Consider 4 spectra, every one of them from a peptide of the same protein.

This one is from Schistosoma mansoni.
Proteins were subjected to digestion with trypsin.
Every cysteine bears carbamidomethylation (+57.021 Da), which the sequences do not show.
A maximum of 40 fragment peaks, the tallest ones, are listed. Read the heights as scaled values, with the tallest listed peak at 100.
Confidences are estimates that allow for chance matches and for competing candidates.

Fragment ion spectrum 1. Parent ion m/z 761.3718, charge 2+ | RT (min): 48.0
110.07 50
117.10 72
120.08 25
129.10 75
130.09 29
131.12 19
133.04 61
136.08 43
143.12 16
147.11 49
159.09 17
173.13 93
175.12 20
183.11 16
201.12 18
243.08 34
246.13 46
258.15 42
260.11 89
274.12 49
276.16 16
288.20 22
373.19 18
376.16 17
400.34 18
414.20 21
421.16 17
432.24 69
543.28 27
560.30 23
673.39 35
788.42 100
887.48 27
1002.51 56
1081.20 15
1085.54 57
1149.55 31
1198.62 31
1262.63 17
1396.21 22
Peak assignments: 147.11: y1 +K | 276.16: y2 +E | 432.24: y4 +GV | 560.30: y5 +Q | 673.39: y6 +I | 788.42: y7 +D | 887.48: y8 +V | 1002.51: y9 +D | 1149.55: y10 +M(ox) | 1262.63: y11 +L | 260.11: b2 +VC | 373.19: b3 +L | 129.10: y1-H2O | 130.09: y1-NH3 | 258.15: y2-H2O | 543.28: y5-NH3 | 1085.54: y10-CH4SO | 246.13: internal CL-CO | 274.12: internal CL | 376.16: internal LM(ox)D | 414.20: internal DIQG | 421.16: internal CLM(ox) | 133.04: C(cam) immonium
Call: VCLM(ox)DVDIQGVEK
Assignment confidence: 99%

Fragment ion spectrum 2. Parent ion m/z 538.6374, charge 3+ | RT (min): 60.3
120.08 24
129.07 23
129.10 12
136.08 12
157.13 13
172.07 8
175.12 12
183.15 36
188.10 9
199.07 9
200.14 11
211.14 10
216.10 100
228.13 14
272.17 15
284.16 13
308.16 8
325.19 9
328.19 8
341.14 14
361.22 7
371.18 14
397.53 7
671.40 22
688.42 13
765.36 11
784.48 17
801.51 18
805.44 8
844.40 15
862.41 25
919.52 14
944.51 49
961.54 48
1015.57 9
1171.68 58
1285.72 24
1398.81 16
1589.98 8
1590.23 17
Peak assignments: 175.12: y1 +R | 272.17: y2 +P | 688.42: y5 +FIR | 801.51: y6 +I | 961.54: y7 +C | 1171.68: y9 +PI | 1285.72: y10 +N | 1398.81: y11 +I | 216.10: b2 +TN | 671.40: y5-NH3 | 784.48: y6-NH3 | 944.51: y7-NH3 | 199.07: b2-NH3 | 188.10: a2 | 183.15: internal PI-CO | 200.14: internal NI-CO | 211.14: internal PI | 228.13: internal NI | 325.19: internal INP | 371.18: internal PIC | 120.08: F immonium
Call: TNINPICIFIRPR
Assignment confidence: 99%

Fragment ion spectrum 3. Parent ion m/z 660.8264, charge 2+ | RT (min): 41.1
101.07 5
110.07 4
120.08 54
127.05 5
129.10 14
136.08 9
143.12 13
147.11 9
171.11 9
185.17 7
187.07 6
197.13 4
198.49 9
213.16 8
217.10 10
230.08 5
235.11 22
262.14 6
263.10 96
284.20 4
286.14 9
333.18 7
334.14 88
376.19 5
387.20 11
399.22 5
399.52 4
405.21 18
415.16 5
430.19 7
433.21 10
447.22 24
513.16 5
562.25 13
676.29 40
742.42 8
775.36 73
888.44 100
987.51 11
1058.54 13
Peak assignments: 147.11: y1 +K | 262.14: y2 +D | 333.18: y3 +A | 447.22: y4 +N | 562.25: y5 +D | 676.29: y6 +N | 775.36: y7 +V | 888.44: y8 +I | 987.51: y9 +V | 1058.54: y10 +A | 263.10: b2 +FD | 334.14: b3 +A | 433.21: b4 +V | 129.10: y1-H2O | 430.19: y4-NH3 | 235.11: a2 | 405.21: a4 | 143.12: internal AV-CO | 171.11: internal AV | 185.17: internal VI-CO | 187.07: internal DA | 213.16: internal VI | 230.08: internal ND | 284.20: internal AVI | 286.14: internal DAV | 399.22: internal DAVI | 415.16: internal NDNA | 120.08: F immonium
Call: FDAVIVNDNADK
Assignment confidence: 99%

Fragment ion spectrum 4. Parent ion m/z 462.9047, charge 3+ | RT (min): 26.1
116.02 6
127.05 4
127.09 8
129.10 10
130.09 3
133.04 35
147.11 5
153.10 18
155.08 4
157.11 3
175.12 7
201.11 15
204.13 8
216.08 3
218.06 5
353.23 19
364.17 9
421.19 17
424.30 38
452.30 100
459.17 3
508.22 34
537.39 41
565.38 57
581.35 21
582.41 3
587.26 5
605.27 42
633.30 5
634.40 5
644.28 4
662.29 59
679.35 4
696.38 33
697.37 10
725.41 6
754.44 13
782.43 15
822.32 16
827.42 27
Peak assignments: 147.11: y1 +K | 204.13: y2 +G | 364.17: y3 +C | 421.19: y4 +G | 508.22: y5 +S | 605.27: y6 +P | 662.29: y7 +G | 822.32: y8 +C | 353.23: b3 +RPV | 452.30: b4 +V | 565.38: b5 +I | 725.41: b6 +C | 782.43: b7 +G | 129.10: y1-H2O | 130.09: y1-NH3 | 587.26: y6-H2O | 644.28: y7-H2O | 424.30: a4 | 537.39: a5 | 754.44: a7 | 127.09: internal GP-CO | 155.08: internal GP | 218.06: internal CG | 459.17: internal PSGCG | 133.04: C(cam) immonium
Call: RPVVICGPSGCGK
Assignment confidence: 99%

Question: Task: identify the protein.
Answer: guanylate kinase (A0A3Q0KMR2).

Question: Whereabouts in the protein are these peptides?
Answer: RPVVICGPSGCGK (10-22), VCLMDVDIQGVEK (102-114), TNINPICIFIRPR (118-130), FDAVIVNDNADK (170-181).

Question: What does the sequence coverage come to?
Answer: Coverage by residue: 51 of 196 (26%).